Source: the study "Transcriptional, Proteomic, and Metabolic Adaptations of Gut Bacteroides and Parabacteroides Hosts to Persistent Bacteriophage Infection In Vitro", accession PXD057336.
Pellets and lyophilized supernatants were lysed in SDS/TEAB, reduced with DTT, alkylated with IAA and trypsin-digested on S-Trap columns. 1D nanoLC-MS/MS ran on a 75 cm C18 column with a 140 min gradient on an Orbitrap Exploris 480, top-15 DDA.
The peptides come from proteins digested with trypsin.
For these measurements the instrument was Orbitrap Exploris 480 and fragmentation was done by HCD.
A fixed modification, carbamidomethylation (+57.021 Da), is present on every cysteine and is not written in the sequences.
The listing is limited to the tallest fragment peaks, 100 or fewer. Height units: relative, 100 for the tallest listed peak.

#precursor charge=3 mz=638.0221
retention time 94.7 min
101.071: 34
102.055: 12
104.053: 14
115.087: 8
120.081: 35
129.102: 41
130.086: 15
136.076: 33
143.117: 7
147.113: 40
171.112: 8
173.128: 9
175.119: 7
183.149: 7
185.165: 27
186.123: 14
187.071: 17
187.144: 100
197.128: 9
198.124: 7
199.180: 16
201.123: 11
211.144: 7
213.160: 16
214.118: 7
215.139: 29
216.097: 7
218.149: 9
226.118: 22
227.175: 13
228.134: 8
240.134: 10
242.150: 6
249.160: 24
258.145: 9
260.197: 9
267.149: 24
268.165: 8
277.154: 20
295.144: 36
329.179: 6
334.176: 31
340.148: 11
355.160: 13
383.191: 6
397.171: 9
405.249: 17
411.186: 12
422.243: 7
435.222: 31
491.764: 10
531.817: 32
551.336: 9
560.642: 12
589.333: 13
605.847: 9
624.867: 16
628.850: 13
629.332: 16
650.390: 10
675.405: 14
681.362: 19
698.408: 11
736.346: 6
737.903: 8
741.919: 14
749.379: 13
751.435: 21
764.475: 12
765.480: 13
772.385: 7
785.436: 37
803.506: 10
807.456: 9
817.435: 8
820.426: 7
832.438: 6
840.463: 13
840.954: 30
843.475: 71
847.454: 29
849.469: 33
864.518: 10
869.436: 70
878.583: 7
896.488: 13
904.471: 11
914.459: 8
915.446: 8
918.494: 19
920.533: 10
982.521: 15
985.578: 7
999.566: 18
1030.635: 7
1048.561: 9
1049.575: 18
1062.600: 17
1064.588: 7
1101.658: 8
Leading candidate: TLQSSFFANLKGSVLTAK - very high, 99%
Modified residues: none | Elemental formula: C87H142N22O26 | Calculated monoisotopic mass: 1911.0466 Da | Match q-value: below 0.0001 | Stretches of unproven order: T1-L2, N9-L10, G12-T16
Matched peaks:
- 147.113: y1
- 218.149: y2
- 675.405: y7
- 803.506: y8
- 1030.635: y10
- 1101.658: y11
- 551.336: y11 2+
- 624.867: y12 2+
- 698.408: y13 2+
- 741.919: y14 2+
- 785.436: y15 2+
- 849.469: y16 2+
- 215.139: b2
- 129.102: y1-H2O
- 130.086: y1-NH3
- 201.123: y2-NH3
- 840.463: y16-H2O 2+
- 840.954: y16-NH3 2+
- 197.128: b2-H2O
- 187.144: a2
- 101.071: Q immonium
- 120.081: F immonium